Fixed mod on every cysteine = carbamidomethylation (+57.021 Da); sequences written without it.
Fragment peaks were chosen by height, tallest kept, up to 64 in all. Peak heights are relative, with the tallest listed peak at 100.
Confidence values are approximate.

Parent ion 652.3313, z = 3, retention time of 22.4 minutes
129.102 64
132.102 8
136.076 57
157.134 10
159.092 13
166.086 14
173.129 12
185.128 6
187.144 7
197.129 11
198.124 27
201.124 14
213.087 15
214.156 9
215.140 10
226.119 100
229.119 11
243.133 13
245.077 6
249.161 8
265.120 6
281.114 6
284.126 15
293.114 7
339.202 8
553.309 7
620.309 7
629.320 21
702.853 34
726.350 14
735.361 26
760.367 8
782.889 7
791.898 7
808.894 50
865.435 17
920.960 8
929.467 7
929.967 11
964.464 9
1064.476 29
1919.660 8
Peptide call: PQIPDALRPQSNRGSGDF
Probability: 90%
Alternative assignments: -
Mods: none
Mass error: +3.3 ppm
Share of listed intensity explained: 50%
Protein match: Plastid fibrillin (11433292, G7I4U4)
Position in protein: 234-251
Observed mass: 1953.972 Da
Residues the ladder does not order: A6-R8, P9-G16
Peak assignments: int(AL-CO) 157.134 | y1 166.086 | int(AL) 185.128 | a2 198.124 | int(PD) 213.087 | b2 226.119 | y2 281.114 | int(PDA) 284.126 | b3 339.202 | int(PDALR) 553.309 | y13(2+) 702.853 | y14(2+) 760.367 | y15(2+) 808.894 | y16(2+) 865.435 | y17(2+) 929.467 | y17(2+)+i 929.967 | y10 1064.476

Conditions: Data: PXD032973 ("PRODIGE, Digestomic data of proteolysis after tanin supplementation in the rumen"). The sample was prepared from Medicago x varia. No protease was added before measurement.